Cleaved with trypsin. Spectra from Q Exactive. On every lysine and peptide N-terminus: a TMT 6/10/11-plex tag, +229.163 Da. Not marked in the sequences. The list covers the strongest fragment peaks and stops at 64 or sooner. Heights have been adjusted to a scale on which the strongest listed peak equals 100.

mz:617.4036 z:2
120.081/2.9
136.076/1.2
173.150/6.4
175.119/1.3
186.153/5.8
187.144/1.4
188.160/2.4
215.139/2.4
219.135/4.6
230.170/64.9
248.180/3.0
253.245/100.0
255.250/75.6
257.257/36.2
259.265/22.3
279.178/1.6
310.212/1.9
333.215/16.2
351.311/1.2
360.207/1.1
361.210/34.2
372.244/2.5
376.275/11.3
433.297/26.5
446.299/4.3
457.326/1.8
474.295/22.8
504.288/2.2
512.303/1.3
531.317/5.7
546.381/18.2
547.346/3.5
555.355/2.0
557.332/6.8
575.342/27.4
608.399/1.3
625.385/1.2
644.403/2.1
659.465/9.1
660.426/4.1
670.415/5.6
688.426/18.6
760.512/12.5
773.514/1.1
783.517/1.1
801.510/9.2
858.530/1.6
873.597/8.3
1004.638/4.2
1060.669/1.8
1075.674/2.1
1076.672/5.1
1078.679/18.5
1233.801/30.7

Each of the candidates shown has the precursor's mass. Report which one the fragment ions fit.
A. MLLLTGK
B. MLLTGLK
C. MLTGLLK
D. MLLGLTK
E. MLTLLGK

MLTLLGK, candidate E. Matching b and y ions: 8 for A, 8 for B, 8 for C, 7 for D and 12 for E.

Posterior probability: 0.99
Peak annotations: [(230.170, "cleaved tag"), (333.215, "a1"), (361.210, "b1"), (372.244, "y5-17^2+"), (376.275, "y1"), (433.297, "y2"), (446.299, "a2"), (474.295, "b2"), (546.381, "y3"), (547.346, "a3"), (557.332, "b3-18"), (575.342, "b3"), (608.399, "parent-18^2+"), (659.465, "y4"), (660.426, "a4"), (670.415, "b4-18"), (688.426, "b4"), (760.512, "y5"), (773.514, "a5"), (801.510, "b5"), (858.530, "b6"), (873.597, "y6"), (1233.801, "parent")]